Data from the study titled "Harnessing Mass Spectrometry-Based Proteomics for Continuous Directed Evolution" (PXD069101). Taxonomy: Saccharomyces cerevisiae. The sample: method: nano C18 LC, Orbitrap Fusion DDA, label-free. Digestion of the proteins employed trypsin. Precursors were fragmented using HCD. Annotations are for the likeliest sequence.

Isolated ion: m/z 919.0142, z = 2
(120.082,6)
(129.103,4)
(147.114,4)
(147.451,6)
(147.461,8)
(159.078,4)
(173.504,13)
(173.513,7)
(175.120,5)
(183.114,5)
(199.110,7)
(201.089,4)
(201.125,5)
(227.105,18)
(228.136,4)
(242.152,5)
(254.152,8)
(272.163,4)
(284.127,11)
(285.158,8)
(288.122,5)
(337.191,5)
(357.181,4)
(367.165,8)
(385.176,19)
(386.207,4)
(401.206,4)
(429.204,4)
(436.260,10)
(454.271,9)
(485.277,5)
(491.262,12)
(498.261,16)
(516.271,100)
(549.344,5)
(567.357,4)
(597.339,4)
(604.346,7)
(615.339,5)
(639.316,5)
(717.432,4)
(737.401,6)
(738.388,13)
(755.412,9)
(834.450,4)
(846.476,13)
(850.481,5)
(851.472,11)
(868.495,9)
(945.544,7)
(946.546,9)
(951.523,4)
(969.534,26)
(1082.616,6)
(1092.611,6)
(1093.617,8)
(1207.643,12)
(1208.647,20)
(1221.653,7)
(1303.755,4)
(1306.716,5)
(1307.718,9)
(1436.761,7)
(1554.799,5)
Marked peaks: {"b2": 159.08, "internal SL-H2O": 183.11, "internal PE-CO": 199.11, "internal SL": 201.13, "internal PE": 227.11, "internal LN": 228.14, "b3-H2O": 254.15, "b3": 272.16, "internal PEG": 284.13, "internal EGT": 288.12, "internal PEGT": 385.18, "b4": 386.21, "y4-H2O": 401.21, "internal PLGSV": 454.27, "b5": 485.28, "y5-H2O": 498.26, "y5": 516.27, "y6": 615.34, "b7-NH3": 639.32, "b8-H2O": 737.40, "b8-NH3": 738.39, "b8": 755.41, "b9-H2O": 850.48, "b9-NH3": 851.47, "b9": 868.50, "y10-H2O": 951.52, "y10": 969.53, "y11": 1082.62, "b14-H2O": 1303.76}
Best candidate: ASLNVGNVLPLGSVPEGTI - 90%
Molecular formula: C81H137N21O27
Taxon: Saccharomyces cerevisiae
Neutral mass: 1836.014 Da
Peptide ends: one end was not made by the enzyme